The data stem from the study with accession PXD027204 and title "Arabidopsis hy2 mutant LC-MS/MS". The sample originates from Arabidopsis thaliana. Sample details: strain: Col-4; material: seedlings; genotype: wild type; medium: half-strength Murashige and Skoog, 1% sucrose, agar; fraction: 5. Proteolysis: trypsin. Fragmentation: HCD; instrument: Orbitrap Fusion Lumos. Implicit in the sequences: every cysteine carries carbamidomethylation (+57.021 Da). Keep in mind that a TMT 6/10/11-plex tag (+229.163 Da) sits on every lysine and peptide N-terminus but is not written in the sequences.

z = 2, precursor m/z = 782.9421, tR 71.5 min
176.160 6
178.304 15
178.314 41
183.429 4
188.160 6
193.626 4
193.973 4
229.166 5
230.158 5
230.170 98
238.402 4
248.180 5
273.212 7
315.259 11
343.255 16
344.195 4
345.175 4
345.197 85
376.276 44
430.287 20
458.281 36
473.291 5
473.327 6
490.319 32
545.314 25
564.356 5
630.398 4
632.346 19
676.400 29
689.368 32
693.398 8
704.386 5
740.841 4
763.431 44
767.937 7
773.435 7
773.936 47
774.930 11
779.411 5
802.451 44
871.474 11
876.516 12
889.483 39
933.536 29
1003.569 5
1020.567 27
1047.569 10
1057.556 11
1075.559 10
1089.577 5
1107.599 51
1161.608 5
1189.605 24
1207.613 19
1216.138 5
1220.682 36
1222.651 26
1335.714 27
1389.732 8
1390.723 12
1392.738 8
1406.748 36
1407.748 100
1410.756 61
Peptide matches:
#1 DISSGLSWNK [99%]
Elemental formula: C64[13C]8H115N15[15N]2O21
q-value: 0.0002
Measured neutral mass: 1563.870 Da
Order not shown by the fragments: none
Labelled peaks:
176.160 6 unknown
178.304 15 unknown
178.314 41 unknown
183.429 4 unknown
188.160 6 unknown
193.626 4 unknown
193.973 4 unknown
229.166 5 unknown
230.158 5 unknown
230.170 98 tag ion
238.402 4 unknown
248.180 5 unknown
273.212 7 unknown
315.259 11 unknown
343.255 16 unknown
344.195 4 unknown
345.175 4 int(ISSG)
345.197 85 b1
376.276 44 y1
430.287 20 a2
458.281 36 b2
473.291 5 y2-NH3
473.327 6 unknown
490.319 32 y2
545.314 25 b3
564.356 5 unknown
630.398 4 unknown
632.346 19 b4
676.400 29 y3
689.368 32 b5
693.398 8 unknown
704.386 5 unknown
740.841 4 unknown
763.431 44 y4
767.937 7 unknown
773.435 7 unknown
773.936 47 precursor-H2O 2+
774.930 11 unknown
779.411 5 unknown
802.451 44 b6
871.474 11 b7-H2O
876.516 12 y5
889.483 39 b7
933.536 29 y6
1003.569 5 unknown
1020.567 27 y7
1047.569 10 a8
1057.556 11 b8-H2O
1075.559 10 b8
1089.577 5 unknown
1107.599 51 y8
1161.608 5 a9
1189.605 24 b9
1207.613 19 unknown
1216.138 5 unknown
1220.682 36 y9
1222.651 26 unknown
1335.714 27 unknown
1389.732 8 unknown
1390.723 12 unknown
1392.738 8 unknown
1406.748 36 unknown
1407.748 100 unknown
1410.756 61 unknown